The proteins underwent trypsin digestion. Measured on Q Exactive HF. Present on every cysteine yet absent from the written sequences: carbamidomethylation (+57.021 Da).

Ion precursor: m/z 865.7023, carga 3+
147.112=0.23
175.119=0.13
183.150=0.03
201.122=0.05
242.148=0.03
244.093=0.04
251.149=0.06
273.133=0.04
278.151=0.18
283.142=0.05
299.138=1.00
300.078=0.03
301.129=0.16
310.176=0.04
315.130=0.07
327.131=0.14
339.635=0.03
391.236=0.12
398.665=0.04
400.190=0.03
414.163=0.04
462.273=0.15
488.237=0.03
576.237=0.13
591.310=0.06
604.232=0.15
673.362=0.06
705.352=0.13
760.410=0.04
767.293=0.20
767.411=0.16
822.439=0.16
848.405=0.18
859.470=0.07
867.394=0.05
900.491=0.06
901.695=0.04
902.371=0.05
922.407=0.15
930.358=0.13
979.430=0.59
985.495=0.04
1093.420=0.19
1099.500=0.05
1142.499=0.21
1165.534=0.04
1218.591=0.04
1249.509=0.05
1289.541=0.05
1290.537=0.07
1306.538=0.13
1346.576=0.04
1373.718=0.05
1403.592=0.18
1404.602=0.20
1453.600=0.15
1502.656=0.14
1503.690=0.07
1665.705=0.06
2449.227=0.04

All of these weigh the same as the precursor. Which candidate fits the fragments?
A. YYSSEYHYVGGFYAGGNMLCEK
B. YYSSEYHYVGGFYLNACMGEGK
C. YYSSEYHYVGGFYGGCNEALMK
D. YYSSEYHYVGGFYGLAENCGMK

Final answer: C, YYSSEYHYVGGFYGGCNEALMK.

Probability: 98%
What each peak is: 147.112 -> y1, 244.093 -> int(NE), 273.133 -> int(YH-CO), 278.151 -> y2, 299.138 -> a2, 301.129 -> int(YH), 315.130 -> int(NEA), 327.131 -> b2, 391.236 -> y3, 414.163 -> b3, 462.273 -> y4, 591.310 -> y5, 705.352 -> y6, 922.407 -> y8, 930.358 -> b7, 979.430 -> y9, 1093.420 -> b8, 1142.499 -> y10, 1249.509 -> b10, 1289.541 -> y11, 1290.537 -> y11 isotope, 1306.538 -> b11, 1346.576 -> y12, 1403.592 -> y13, 1404.602 -> y13 isotope, 1453.600 -> b12, 1502.656 -> y14, 1665.705 -> y15